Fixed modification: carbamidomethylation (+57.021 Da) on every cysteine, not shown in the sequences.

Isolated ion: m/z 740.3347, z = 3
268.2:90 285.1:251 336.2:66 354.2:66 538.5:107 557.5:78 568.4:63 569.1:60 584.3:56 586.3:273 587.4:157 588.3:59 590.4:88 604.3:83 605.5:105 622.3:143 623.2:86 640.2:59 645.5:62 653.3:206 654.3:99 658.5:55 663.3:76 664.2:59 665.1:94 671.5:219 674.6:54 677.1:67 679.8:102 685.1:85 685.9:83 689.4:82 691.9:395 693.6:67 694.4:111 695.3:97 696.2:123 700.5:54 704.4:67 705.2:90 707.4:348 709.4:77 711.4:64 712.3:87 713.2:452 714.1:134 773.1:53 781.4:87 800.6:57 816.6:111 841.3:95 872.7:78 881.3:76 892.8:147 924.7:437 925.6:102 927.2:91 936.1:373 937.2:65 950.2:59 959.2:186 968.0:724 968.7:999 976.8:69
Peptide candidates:
- FHSSESGEDM(+15.99)TTLKDYVTR: 0.99
Molecular formula: C93H143N25O36S
Backbone bonds with an ion: 10 of 18
Neutral mass: 2217.982 Da
Order not fixed by the main ion series: F1-H2, S4-E5, G7-E8, M10-T12, Y16-R19
Assignments: 538.5 y(4); 653.3 y(5); 781.4 y(6); 622.3 y(10)(2+); 679.8 y(11)(2+); 773.1 y(13)(2+); 816.6 y(14)(2+); 924.7 y(16)(2+); 968.0 y(17)(2+); 285.1 b(2); 663.3 b(12)(2+); 841.3 b(15)(2+); 354.2 b(3)-H2O; 654.3 y(5) iso1

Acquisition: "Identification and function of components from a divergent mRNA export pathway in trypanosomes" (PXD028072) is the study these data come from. The biological source of the sample is Trypanosoma cruzi Dm28c. Recorded for this sample: strain: Dm28c; genotype: wild type. Digestion: trypsin. Instrument used: LTQ Orbitrap XL ETD. Expect fragment mass errors of up to 0.5 m/z.